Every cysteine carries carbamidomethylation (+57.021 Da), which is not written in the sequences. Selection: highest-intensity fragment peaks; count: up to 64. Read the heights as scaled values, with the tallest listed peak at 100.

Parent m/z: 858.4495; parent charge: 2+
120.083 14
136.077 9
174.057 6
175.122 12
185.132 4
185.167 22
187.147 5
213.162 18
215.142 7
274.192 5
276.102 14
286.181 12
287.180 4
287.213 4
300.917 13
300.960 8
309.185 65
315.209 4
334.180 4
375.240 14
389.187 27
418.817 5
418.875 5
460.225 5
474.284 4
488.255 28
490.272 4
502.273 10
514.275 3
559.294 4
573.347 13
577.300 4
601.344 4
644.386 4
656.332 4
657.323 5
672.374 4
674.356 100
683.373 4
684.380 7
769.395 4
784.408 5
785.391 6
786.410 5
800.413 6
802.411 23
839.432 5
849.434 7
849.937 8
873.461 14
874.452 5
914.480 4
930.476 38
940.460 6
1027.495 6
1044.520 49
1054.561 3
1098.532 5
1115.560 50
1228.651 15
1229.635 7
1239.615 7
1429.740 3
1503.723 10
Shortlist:
* VLGW(diox)LANGAQPSDTVR [0.90]
Modifications: dioxidation on W4
Formula: C74H118N22O25
Calculated monoisotopic mass: 1714.8638 Da
Bonds covered: 13 of 15
Protein match: Small ribosomal subunit protein bS16 (rpsP, A0AAW9K9C2)
Measured neutral mass: 1714.884 Da
Order not shown by the fragments: V1-L2, G3-W4
Ions assigned: [(175.122, "y1"), (185.132, "LA internal"), (185.167, "a2"), (213.162, "b2"), (274.192, "y2"), (276.102, "GW(diox) internal"), (375.240, "y3"), (389.187, "LGW(diox) internal"), (460.225, "GW(diox)LA internal"), (488.255, "b4"), (490.272, "y4"), (502.273, "LGW(diox)L internal"), (559.294, "y5-H2O"), (573.347, "a5"), (577.300, "y5"), (601.344, "b5"), (644.386, "a6"), (657.323, "y6-NH3"), (672.374, "b6"), (674.356, "y6"), (769.395, "b7-NH3"), (784.408, "y7-H2O"), (785.391, "y7-NH3"), (800.413, "y15-NH3 2+"), (802.411, "y7"), (849.434, "prec-H2O 2+"), (849.937, "prec-NH3 2+"), (873.461, "y8"), (914.480, "b9"), (930.476, "y9"), (1027.495, "y10-NH3"), (1044.520, "y10"), (1098.532, "y11-NH3"), (1115.560, "y11"), (1228.651, "y12"), (1503.723, "y14")]

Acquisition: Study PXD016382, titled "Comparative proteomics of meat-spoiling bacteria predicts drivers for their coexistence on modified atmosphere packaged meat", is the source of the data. The digestion used trypsin. Instrument used: Q Exactive HF-X. Fragmentation used: HCD.